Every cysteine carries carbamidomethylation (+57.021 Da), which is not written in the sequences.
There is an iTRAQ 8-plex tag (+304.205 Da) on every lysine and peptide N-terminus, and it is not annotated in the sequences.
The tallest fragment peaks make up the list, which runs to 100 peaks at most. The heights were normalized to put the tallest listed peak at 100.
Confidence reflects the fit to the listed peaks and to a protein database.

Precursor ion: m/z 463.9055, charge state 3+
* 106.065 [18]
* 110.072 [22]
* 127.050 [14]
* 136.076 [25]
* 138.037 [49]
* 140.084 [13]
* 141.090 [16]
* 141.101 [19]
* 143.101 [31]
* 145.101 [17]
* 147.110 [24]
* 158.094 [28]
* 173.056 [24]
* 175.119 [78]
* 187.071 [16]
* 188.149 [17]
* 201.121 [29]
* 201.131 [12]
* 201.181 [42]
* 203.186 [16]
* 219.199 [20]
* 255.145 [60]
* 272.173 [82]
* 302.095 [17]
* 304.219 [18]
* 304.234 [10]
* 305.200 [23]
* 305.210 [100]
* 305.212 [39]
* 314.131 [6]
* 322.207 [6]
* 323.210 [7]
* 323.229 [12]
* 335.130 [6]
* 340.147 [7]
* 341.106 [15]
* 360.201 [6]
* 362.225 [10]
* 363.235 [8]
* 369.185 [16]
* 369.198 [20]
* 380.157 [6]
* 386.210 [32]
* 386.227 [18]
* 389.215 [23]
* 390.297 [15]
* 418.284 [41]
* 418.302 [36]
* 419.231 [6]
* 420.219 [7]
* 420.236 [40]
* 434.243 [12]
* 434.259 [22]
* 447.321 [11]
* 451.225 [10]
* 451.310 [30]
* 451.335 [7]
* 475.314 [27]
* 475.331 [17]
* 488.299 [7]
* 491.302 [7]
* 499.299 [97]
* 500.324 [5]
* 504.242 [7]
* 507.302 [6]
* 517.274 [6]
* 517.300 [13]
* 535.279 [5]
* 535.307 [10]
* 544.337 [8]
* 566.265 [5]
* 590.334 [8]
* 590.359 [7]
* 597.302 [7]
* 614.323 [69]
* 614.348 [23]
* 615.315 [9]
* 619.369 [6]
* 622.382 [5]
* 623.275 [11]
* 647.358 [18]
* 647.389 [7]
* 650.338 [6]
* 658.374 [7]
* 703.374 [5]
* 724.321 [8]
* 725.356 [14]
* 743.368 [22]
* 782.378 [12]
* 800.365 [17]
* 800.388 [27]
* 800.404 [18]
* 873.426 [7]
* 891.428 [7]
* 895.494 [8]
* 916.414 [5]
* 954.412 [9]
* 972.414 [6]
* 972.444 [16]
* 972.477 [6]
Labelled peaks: 175.119 y1; 272.173 y2; 386.210 y3; 499.299 y4; 614.323 y5; 743.368 y6; 800.388 y7; 972.444 y9; 418.302 b1; 475.314 b2; 590.334 b3; 647.358 b4; 891.428 b6; 158.094 y1-NH3; 255.145 y2-NH3; 369.185 y3-NH3; 597.302 y5-NH3; 725.356 y6-H2O; 782.378 y7-H2O; 954.412 y9-H2O; 873.426 b6-H2O; 390.297 a1; 447.321 a2; 619.369 a4; 302.095 int N(deam)GE; 305.212 whole tag
First choice: LGN(deam)GEDLNPR
Probability: 0.99
Monoisotopic mass: 1388.7203 Da
Precursor error: -18.4 ppm
Intensity explained: 40%
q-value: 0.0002
Neutral mass: 1388.695 Da
Residues the ladder does not order: none

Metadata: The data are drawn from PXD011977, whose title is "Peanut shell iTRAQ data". The sample derives from Arachis hypogaea. Sample conditions: run type: fraction series; material: shell; extract: high-pH reversed-phase peptide fraction; itraq channels: mixed treatment conditions. The protease used was trypsin. Spectra from TripleTOF 5600.